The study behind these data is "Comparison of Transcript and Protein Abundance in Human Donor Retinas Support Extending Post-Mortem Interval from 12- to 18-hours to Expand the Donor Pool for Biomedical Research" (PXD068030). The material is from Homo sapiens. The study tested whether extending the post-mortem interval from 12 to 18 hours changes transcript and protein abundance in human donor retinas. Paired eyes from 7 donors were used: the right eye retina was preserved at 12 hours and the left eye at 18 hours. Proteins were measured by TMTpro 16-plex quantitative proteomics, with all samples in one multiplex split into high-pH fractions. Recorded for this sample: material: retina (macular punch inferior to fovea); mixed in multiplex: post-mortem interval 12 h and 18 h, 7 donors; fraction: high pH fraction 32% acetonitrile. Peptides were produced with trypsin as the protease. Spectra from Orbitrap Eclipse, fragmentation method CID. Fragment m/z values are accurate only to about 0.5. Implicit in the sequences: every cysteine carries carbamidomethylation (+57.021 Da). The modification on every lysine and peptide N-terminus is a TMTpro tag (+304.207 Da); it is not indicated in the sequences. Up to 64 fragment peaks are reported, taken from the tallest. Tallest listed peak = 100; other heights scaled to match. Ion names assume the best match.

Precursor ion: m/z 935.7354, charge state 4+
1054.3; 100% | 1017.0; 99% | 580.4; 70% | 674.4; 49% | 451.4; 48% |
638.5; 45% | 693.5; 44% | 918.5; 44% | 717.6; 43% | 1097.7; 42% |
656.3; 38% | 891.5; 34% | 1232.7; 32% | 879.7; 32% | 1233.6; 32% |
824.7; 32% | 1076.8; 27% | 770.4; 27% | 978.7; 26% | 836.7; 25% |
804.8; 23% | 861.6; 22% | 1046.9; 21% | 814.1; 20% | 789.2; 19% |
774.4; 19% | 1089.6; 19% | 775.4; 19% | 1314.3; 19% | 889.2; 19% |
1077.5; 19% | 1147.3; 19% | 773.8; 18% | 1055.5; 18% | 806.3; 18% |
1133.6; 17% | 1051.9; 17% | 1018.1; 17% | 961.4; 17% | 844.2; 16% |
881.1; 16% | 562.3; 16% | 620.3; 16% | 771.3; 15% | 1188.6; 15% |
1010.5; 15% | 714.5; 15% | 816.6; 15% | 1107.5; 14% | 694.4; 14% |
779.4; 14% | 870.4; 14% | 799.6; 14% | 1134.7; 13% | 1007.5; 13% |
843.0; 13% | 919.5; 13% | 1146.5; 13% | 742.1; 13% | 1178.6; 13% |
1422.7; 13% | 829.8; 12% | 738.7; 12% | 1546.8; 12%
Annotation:
451.4: y1
580.4: y2
693.5: y3
806.3: y4
674.4: y8^2
738.7: y9^2
1046.9: y14^2
1097.7: y15^2
961.4: b5
1089.6: b6
717.6: b9^2
1546.8: b10
824.7: b11^2
1076.8: b15^2
1232.7: b18^2
1314.3: b19^2
562.3: y2-H2O
889.2: b12-H2O^2
694.4: y3 isotope
Rank 1: NIENWQSQEITFDEILQAYCFILEK
Probability correct: 0.99
Molecular formula: C158[13C]14H261N35[15N]4O51S; Calculated monoisotopic mass: 3738.9100 Da; Bond coverage: 14 of 24; Taxon: Homo sapiens; Cleavage: one end was not made by the enzyme